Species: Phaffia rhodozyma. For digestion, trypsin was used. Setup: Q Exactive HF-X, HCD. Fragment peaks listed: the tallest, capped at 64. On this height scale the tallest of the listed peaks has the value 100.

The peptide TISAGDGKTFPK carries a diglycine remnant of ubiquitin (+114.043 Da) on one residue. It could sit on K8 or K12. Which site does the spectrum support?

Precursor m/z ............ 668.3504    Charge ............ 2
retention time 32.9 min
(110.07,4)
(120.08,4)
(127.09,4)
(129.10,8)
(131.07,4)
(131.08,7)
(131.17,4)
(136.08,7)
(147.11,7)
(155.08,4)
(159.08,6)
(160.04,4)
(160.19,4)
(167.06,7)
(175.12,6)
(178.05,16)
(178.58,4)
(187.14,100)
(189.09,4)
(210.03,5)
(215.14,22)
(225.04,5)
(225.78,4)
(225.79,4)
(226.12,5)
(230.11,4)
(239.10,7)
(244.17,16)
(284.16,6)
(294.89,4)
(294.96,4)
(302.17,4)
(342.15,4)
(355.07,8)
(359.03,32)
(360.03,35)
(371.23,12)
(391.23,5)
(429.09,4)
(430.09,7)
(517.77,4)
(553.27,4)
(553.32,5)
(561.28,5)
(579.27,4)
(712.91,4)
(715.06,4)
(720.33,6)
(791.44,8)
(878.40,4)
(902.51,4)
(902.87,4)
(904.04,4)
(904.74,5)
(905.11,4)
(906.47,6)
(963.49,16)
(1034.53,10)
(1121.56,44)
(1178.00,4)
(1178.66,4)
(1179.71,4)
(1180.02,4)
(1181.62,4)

Judged by y1 at 147.11, y2 at 244.17 and y3 at 391.23, the fit is to K8 and not to K12. The answer is K8, corresponding to TISAGDGK[GG]TFPK.

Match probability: 0.99
Annotation:
Imm-F	120.08
y1-H2O	129.10
SA-CO internal	131.08
y1	147.11
SA internal	159.08
a2	187.14
b2	215.14
y2	244.17
b3-H2O	284.16
b3	302.17
y3	391.23
y9++	517.77
y10++	561.28
y6	791.44
y7	906.47
y8	963.49
y9	1034.53
y10	1121.56